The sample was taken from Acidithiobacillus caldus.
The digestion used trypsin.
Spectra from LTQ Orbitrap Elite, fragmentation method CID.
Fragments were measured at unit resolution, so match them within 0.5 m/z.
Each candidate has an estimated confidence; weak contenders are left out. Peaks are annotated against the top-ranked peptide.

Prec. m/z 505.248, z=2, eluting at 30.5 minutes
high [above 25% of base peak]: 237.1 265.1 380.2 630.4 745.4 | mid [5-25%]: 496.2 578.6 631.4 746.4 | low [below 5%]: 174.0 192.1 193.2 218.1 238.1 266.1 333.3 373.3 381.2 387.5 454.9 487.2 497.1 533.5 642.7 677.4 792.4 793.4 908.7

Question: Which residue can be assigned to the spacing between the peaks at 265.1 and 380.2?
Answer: The peaks are 115.1 apart, matching aspartate (D) with residue mass 115.0.

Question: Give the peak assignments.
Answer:
218.1 → y2 +AK
333.3 → y3 +D
630.4 → y6 +PSI
745.4 → y7 +D
373.3 → y7^2+
265.1 → b2 +TY
380.2 → b3 +D
677.4 → b6 +PSI
792.4 → b7 +D
237.1 → a2
496.2 → prec-H2O^2+
381.2 → b3 M+1
631.4 → y6 M+1
746.4 → y7 M+1
793.4 → b7 M+1

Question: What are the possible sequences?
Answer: TYDPSIDAK (secure)

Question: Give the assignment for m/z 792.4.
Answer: Ion b7 is the peak at m/z 792.4: the first 7 residues (TYDPSID), charge 1+.

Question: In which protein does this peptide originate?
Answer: Flagellar protein FliL (BAE30_15030, A0A1E7YSC2), residues 84 to 92.